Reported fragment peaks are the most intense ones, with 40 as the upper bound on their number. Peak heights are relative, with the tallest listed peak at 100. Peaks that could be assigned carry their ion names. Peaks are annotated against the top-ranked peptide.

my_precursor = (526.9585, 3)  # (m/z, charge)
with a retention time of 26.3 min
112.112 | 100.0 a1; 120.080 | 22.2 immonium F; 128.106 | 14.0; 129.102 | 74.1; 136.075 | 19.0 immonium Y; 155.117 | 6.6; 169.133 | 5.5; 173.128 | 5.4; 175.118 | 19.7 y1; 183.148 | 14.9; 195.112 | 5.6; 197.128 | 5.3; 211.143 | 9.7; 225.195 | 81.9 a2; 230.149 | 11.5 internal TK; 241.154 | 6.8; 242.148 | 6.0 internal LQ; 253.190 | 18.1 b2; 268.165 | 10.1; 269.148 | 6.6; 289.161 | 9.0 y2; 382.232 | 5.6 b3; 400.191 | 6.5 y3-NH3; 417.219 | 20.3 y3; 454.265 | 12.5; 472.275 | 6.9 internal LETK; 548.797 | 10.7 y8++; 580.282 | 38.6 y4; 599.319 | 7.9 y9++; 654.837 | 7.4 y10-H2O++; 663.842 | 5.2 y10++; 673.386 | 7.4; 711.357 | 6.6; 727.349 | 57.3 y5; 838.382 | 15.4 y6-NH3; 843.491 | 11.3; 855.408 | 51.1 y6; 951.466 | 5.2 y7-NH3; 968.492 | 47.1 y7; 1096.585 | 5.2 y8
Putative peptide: [+26.0157]-LLETKLQFYQNR
Probability correct: 85%
Monoisotopic mass: 1577.8566 Da
Intensity explained: 74%
Cleavages seen: 10 of 11
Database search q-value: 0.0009
Order not fixed by the main ion series: L1-L2

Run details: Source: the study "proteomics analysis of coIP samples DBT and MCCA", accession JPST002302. The sample was prepared from Mus musculus. Sample details: genotype: wild type; treatment: anti-MCCA antibody pull-down. Digestion protease: trypsin. The peptide ions were fragmented by HCD; the mass spectrometer was Q Exactive.